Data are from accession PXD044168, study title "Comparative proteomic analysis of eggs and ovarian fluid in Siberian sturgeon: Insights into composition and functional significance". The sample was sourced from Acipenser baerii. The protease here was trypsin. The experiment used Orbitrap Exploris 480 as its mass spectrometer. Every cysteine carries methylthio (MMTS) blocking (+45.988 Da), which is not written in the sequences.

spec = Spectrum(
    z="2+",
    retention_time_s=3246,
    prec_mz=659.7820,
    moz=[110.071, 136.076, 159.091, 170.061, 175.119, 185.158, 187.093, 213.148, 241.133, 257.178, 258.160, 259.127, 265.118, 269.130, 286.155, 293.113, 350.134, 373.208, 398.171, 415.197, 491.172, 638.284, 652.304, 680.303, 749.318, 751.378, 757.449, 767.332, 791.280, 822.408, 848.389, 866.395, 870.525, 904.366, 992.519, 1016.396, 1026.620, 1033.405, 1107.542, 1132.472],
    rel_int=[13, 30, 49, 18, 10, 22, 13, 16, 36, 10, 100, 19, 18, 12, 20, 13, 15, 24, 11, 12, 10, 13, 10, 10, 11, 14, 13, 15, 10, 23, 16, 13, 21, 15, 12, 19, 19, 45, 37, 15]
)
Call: WVELEGNHSVC
Assignment confidence: 0.99
Modifications: only the fixed ones
Error: +1.0 ppm
Share of listed intensity explained: 36%
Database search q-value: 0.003
Source protein: Zona pellucida sperm-binding protein 3 (ZP3, A0AAD8CSB6)
Position in protein: 384-394
Observed mass: 1317.549 Da
Order taken from the database: E5-N7, H8-C11
Annotated peaks: 258.160 -> a2, 159.091 -> imm W, 1033.405 -> y9, 286.155 -> b2, 1132.472 -> y10, 904.366 -> y8, 110.071 -> imm H, 415.197 -> b3, 791.280 -> y7, 491.172 -> y4